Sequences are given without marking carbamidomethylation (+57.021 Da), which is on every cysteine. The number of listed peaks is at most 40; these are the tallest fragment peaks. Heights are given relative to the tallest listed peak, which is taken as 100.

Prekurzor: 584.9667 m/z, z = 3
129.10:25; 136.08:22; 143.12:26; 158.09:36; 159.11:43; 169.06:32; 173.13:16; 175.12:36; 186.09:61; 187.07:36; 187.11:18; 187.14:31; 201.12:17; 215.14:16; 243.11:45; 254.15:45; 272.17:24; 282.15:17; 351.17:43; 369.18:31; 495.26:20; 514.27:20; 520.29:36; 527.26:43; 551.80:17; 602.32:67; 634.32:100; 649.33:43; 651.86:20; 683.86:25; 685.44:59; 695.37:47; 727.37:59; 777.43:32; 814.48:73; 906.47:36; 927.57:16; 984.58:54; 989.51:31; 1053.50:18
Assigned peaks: 634.32 is y10++, 602.32 is y10-CH4SO++, 727.37 is y12++, 695.37 is y12-CH4SO++, 527.26 is y8++, 159.11 is internal-SV-CO, 649.33 is y5+, 158.09 is y1-NH3+, 906.47 is y7+, 175.12 is y1+, 520.29 is y4+, 187.07 is b2+, 777.43 is y6+, 169.06 is b2-H2O+, 369.18 is b4-H2O+, 989.51 is y8-CH4SO+, 187.14 is internal-TL-CO, 683.86 is y11++, 272.17 is y2+, 651.86 is y11-CH4SO++, 495.26 is y8-CH4SO++, 1053.50 is y8+, 187.11 is internal-SV, 282.15 is b3-H2O+, 201.12 is internal-IS, 215.14 is internal-TL, 173.13 is internal-IS-CO
Likeliest peptide: EGISVTLM[Oxidation]EKETFPR
Reliability: 99%
PTMs: oxidation on M8
Precursor error: +1.1 ppm
Explained intensity: 65%
Bonds covered: 11 of 14
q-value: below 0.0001
Species: Frankia alni
Order taken from the database: E1-G2, T6-L7, T12-F13

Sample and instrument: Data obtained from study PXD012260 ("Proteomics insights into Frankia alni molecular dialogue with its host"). The sample is from Frankia alni ACN14a. Digestion enzyme: trypsin. Mass spectrometer: Q Exactive.